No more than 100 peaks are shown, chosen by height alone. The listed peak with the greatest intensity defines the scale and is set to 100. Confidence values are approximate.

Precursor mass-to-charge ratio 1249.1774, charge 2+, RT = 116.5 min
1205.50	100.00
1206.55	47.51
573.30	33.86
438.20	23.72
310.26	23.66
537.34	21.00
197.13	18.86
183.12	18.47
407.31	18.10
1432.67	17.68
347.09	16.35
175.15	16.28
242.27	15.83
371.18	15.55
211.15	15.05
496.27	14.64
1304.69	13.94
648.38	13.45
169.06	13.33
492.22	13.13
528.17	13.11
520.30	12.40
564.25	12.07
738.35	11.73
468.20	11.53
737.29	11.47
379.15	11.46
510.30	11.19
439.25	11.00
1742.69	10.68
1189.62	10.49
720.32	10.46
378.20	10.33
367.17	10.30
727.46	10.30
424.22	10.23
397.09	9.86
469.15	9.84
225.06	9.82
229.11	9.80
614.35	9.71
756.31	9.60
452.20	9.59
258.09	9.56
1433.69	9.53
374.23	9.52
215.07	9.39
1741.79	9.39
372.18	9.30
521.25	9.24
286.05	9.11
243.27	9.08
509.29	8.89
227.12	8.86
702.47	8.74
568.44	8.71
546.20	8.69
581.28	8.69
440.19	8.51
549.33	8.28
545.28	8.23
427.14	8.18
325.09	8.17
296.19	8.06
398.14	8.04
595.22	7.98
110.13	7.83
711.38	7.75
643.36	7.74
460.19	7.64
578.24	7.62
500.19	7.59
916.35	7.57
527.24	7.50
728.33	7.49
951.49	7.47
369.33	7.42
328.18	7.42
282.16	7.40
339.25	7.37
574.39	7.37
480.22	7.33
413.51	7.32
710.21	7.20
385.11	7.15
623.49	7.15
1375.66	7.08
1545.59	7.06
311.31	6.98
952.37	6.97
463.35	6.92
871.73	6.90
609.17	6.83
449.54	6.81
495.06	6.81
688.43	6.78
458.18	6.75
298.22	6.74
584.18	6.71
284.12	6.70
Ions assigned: 175.15 (y1); 347.09 (y3); 460.19 (y4); 573.30 (y5); 688.43 (y6); 1205.50 (y10); 1304.69 (y11); 1375.66 (y12); 1432.67 (y13); 1741.79 (y16); 871.73 (y16^2); 242.27 (b2); 371.18 (b3); 458.18 (b4); 545.28 (b5); 951.49 (b9); 258.09 (y2-H2O); 225.06 (b2-NH3); 527.24 (b5-H2O); 528.17 (b5-NH3); 737.29 (b7-H2O); 738.35 (b7-NH3); 614.35 (a6); 727.46 (a7); 574.39 (y5 M+1); 1206.55 (y10 M+1); 1433.69 (y13 M+1); 1742.69 (y16 M+1)
Possible peptides: {"LQESSPLPVLGAVPWSFDLIATR at M+1": "probable"}
Elemental formula: C116H182N28O33 | Neutral mass: 2496.340 Da (M+1 peak) | Order not fixed by the main ion series: L1-Q2, P6-L7, P8-V9, P14-F17, A21-T22

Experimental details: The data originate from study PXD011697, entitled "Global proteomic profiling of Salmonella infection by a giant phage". Sample source (organism): Salmonella phage SPN3US. Recorded for this sample: material: cells; medium: M9CA medium with glucose. Protein cleavage by trypsin. Spectra from Orbitrap Fusion Lumos. Expect fragment mass errors of up to 0.5 m/z.